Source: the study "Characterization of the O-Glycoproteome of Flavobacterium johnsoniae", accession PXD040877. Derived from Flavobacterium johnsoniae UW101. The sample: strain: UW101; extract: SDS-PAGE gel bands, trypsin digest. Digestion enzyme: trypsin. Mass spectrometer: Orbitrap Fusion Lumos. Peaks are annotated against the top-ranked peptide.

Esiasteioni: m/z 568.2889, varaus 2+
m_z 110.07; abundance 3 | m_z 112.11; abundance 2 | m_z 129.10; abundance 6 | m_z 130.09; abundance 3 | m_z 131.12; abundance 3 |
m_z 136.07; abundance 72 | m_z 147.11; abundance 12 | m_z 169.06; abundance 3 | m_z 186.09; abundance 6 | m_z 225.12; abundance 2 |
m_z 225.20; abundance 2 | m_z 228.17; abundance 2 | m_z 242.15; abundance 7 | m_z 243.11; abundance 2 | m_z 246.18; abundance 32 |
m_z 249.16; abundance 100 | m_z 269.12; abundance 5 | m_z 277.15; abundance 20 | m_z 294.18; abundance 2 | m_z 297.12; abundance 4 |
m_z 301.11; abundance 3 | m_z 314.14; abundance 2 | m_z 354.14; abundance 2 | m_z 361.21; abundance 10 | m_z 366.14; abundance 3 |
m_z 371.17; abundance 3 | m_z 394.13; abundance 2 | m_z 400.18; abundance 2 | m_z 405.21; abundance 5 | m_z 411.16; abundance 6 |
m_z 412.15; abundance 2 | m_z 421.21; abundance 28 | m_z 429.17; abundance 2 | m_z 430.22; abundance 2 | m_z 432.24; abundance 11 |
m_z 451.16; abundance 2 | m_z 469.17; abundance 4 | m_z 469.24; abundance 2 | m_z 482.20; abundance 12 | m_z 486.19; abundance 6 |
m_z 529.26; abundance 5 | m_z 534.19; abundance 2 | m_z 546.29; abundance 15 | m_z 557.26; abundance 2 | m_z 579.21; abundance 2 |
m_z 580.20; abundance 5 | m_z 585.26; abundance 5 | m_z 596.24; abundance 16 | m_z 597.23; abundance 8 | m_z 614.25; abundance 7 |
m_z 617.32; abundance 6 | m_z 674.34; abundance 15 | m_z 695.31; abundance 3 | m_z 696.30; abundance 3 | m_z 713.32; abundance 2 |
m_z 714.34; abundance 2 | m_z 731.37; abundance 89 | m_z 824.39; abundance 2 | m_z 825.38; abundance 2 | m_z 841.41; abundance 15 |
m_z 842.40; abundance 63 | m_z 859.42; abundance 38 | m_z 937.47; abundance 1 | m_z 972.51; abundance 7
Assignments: 147.11: y1, 246.18: y2, 361.21: y3, 432.24: y4, 546.29: y5, 617.32: y6, 674.34: y7, 731.37: y8, 859.42: y9, 430.22: y9++, 972.51: y10, 277.15: b2, 405.21: b3, 129.10: y1-H2O, 130.09: y1-NH3, 228.17: y2-H2O, 529.26: y5-NH3, 714.34: y8-NH3, 841.41: y9-H2O, 842.40: y9-NH3, 421.21: y9-H2O++, 249.16: a2, 186.09: int. QG, 242.15: int. LQ, 243.11: int. QGG, 301.11: int. NAD, 314.14: int. QGGA, 400.18: int. NADV, 136.07: imm. Y
Best candidate: YLQGGANADVK [high]
Mods: none; Formula: C49H78N14O17; Mass error: -3.2 ppm; Matched intensity: 82%; Backbone bonds with an ion: 10 of 10; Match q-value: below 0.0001; Observed mass: 1134.563 Da